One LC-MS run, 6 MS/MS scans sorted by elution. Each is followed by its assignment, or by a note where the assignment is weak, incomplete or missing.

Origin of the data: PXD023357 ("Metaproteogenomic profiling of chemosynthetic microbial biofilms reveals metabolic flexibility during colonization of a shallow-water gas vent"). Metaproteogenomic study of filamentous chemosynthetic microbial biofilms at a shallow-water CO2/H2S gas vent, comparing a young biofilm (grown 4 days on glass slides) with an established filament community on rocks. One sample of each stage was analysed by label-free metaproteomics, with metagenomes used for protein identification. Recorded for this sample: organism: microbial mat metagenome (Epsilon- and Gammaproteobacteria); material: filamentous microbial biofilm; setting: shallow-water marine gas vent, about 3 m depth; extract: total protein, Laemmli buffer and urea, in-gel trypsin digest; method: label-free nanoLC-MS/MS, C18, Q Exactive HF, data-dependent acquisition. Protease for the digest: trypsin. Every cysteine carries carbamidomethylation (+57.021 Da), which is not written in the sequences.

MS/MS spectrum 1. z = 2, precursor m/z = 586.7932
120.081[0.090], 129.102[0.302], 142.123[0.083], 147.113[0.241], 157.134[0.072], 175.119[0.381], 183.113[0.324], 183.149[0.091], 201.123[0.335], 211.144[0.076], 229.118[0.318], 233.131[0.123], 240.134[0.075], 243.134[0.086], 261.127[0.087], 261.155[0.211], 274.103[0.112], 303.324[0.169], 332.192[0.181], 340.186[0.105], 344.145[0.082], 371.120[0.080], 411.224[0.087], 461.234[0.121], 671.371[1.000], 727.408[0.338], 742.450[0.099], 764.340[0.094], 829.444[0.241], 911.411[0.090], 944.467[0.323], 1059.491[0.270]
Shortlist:
1. LDDGTPLEANK (0.99)
Mods: none; Molecular formula: C49H81N13O20; Intensity explained: 67%; Backbone bonds with an ion: 8 of 10
Matched peaks: 147.113 is y1, 261.155 is y2, 332.192 is y3, 461.234 is y4, 671.371 is y6, 829.444 is y8, 944.467 is y9, 1059.491 is y10, 229.118 is b2, 344.145 is b3, 129.102 is y1-18, 201.123 is a2, 183.149 is int. PL-28, 211.144 is int. PL, 243.134 is int. LE, 274.103 is int. DGT, 340.186 is int. PLE, 411.224 is int. PLEA

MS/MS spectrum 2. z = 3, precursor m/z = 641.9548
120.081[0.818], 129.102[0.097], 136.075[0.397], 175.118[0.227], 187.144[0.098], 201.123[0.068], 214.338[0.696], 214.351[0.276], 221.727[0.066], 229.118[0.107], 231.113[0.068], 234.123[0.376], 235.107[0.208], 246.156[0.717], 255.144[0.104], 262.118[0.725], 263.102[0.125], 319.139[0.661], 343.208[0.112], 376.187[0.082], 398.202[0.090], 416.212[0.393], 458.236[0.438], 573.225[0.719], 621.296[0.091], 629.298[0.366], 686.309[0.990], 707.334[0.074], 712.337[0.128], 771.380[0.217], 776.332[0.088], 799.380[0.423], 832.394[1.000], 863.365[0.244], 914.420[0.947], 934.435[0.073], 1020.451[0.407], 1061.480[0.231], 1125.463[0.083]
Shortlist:
1. RDGEDIIDFSM(ox)GNPDAR (0.99)
Mods: oxidation on M11; Molecular formula: C78H122N24O31S; Intensity explained: 51%; Backbone bonds with an ion: 10 of 16
Matched peaks: 175.118 is y1, 246.156 is y2, 458.236 is y4, 629.298 is y6, 776.332 is y7, 863.365 is y8, 1125.463 is y10, 573.225 is b5, 686.309 is b6, 914.420 is b8, 1061.480 is b9, 712.337 is y7-64, 201.123 is int. DI-28, 229.118 is int. DI, 235.107 is int. FS, 263.102 is int. DF, 376.187 is int. IDF, 120.081 is immonium F

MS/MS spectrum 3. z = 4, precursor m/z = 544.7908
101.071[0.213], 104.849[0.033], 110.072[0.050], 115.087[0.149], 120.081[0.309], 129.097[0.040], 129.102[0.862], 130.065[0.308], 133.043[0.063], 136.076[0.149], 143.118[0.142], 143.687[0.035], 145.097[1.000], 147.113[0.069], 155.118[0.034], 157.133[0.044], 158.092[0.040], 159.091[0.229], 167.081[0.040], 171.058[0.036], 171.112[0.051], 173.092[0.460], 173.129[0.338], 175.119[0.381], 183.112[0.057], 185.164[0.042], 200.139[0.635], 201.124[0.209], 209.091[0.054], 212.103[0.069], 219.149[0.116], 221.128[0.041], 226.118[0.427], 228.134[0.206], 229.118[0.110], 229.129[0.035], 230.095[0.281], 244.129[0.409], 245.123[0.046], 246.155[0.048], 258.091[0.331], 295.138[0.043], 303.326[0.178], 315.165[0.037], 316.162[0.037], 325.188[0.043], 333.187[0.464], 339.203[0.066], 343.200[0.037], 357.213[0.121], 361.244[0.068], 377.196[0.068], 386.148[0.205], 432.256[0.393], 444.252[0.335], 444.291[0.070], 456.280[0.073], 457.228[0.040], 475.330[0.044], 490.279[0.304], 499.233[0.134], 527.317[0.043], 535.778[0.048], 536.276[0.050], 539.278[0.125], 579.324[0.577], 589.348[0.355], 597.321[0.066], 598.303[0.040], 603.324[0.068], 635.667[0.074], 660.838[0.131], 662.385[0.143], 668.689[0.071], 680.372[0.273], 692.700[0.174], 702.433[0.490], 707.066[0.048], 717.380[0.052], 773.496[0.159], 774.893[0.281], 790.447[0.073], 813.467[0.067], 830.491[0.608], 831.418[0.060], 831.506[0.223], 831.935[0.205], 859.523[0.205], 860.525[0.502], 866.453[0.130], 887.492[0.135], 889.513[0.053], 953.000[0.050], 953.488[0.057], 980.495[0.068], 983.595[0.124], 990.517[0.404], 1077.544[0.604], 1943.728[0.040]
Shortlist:
1. TAVDKIDIDKPNWTFVASR (0.99)
Mods: none; Molecular formula: C98H154N26O30; Intensity explained: 36%; Backbone bonds with an ion: 15 of 18
Matched peaks: 175.119 is y1, 333.187 is y3, 432.256 is y4, 579.324 is y5, 680.372 is y6, 866.453 is y7, 980.495 is y8, 1077.544 is y9, 539.278 is y9^2+, 603.324 is y10^2+, 660.838 is y11^2+, 717.380 is y12^2+, 774.893 is y13^2+, 597.321 is y15^3+, 953.000 is y16^2+, 635.667 is y16^3+, 668.689 is y17^3+, 173.092 is b2, 158.092 is y1-17, 245.123 is y2-17, 316.162 is y3-17, 953.488 is b9-18, 145.097 is a2, 343.200 is int. VDK, 357.213 is int. DKI, 456.280 is int. VDKI, 457.228 is int. IDID, 499.233 is int. PNWT, 120.081 is immonium F, 159.091 is immonium W

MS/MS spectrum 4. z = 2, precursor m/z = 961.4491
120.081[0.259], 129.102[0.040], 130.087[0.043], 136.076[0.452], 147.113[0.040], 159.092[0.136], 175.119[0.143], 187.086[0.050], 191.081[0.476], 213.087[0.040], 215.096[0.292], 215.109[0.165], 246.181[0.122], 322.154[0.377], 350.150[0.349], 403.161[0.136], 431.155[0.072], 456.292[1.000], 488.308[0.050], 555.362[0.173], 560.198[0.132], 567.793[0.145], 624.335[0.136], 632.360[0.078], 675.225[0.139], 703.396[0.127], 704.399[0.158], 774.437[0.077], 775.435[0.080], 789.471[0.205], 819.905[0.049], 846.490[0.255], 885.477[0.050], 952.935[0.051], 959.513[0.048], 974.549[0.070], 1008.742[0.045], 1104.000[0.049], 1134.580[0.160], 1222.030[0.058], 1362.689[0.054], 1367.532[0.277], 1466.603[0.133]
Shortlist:
1. (pyro)-QGDFEDLCQGPHVPALR (0.99)
Mods: cyclisation to pyroglutamate on the N-terminus; Molecular formula: C83H124N24O27S; Intensity explained: 51%; Backbone bonds with an ion: 11 of 16
Matched peaks: 175.119 is y1, 456.292 is y4, 555.362 is y5, 789.471 is y7, 846.490 is y8, 974.549 is y9, 1134.580 is y10, 567.793 is y10^2+, 624.335 is y11^2+, 1362.689 is y12, 819.905 is y14^2+, 431.155 is b4, 560.198 is b5, 675.225 is b6, 1367.532 is b12, 1466.603 is b13, 403.161 is a4, 952.935 is p-17^2+, 120.081 is immonium F

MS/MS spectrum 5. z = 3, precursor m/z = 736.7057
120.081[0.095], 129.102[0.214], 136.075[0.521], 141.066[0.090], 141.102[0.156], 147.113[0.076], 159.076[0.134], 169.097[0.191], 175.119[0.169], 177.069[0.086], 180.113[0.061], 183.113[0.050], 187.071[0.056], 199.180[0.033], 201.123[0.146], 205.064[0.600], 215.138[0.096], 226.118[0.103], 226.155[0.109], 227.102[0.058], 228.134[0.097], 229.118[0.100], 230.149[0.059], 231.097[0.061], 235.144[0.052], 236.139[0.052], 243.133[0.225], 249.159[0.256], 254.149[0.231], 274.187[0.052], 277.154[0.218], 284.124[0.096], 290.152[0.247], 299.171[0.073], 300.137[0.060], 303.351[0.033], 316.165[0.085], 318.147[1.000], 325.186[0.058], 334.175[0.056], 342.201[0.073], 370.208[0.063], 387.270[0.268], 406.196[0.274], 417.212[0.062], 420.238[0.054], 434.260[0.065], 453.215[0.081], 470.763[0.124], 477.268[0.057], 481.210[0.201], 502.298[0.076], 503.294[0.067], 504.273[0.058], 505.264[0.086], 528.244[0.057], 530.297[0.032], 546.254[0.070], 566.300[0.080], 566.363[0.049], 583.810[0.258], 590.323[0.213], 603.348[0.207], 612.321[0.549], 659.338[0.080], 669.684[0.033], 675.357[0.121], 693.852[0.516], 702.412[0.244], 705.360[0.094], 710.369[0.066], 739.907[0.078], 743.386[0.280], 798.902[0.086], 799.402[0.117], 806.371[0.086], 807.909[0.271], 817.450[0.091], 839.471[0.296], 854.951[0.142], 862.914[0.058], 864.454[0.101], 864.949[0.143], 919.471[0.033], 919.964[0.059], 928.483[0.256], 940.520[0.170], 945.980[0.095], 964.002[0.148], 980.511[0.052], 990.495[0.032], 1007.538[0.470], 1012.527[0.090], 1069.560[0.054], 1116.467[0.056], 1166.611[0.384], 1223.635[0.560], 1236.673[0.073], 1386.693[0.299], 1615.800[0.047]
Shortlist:
1. M(ox)GLYIEVYGPETHVTDIVR (0.99)
Mods: oxidation on M1; Molecular formula: C99H154N24O31S; Intensity explained: 69%; Backbone bonds with an ion: 17 of 18
Matched peaks: 175.119 is y1, 274.187 is y2, 387.270 is y3, 502.298 is y4, 603.348 is y5, 702.412 is y6, 839.471 is y7, 420.238 is y7^2+, 940.520 is y8, 470.763 is y8^2+, 1069.560 is y9, 1166.611 is y10, 583.810 is y10^2+, 1223.635 is y11, 612.321 is y11^2+, 1386.693 is y12, 693.852 is y12^2+, 743.386 is y13^2+, 807.909 is y14^2+, 864.454 is y15^2+, 945.980 is y16^2+, 205.064 is b2, 318.147 is b3, 481.210 is b4, 798.902 is y14-18^2+, 141.066 is b2-64, 254.149 is b3-64, 300.137 is b3-18, 417.212 is b4-64, 530.297 is b5-64, 659.338 is b6-64, 177.069 is a2, 290.152 is a3, 453.215 is a4, 183.113 is int. VT-18, 201.123 is int. VT, 215.138 is int. IE-28, 227.102 is int. PE, 229.118 is int. EV, 231.097 is int. ET, 243.133 is int. IE, 249.159 is int. LY-28, 277.154 is int. LY, 284.124 is int. GPE, 334.175 is int. GLY, 342.201 is int. IEV, 406.196 is int. YIE, 505.264 is int. YIEV, 136.075 is immonium Y, 799.402 is y14-18^2+ 13C, 864.949 is y15^2+ 13C

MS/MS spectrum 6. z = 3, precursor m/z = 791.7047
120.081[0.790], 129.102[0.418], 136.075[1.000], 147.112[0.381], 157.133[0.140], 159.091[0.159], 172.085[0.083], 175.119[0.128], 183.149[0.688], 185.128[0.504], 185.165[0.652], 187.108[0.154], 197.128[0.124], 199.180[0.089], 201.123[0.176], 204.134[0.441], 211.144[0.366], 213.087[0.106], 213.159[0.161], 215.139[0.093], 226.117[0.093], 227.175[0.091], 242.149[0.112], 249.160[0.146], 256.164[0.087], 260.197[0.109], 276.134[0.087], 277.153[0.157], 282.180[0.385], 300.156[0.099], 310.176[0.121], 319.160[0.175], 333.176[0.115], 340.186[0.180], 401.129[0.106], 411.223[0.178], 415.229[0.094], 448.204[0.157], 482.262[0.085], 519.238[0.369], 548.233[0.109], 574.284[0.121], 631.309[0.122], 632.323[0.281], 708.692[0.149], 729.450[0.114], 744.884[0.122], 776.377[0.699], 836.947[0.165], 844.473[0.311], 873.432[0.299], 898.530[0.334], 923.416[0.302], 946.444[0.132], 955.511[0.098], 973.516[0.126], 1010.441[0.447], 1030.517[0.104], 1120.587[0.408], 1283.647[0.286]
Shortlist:
1. VLPIEAYGIEMM(ox)SM(ox)GSLAEDGK (0.45)
2. VLPIEAYGIEM(ox)MSM(ox)GSLAEDGK (0.45)
The fragments leave the site open.
Matched peaks (first sequence): 147.112 is y1, 204.134 is y2, 319.160 is y3, 448.204 is y4, 519.238 is y5, 632.323 is y6, 776.377 is y8, 923.416 is y9, 1010.441 is y10, 213.159 is b2, 129.102 is y1-18, 187.108 is y2-17, 946.444 is y10-64, 185.165 is a2, 300.156 is int. GIE, 340.186 is int. PIE, 411.223 is int. PIEA, 574.284 is int. PIEAY, 631.309 is int. PIEAYG, 136.075 is immonium Y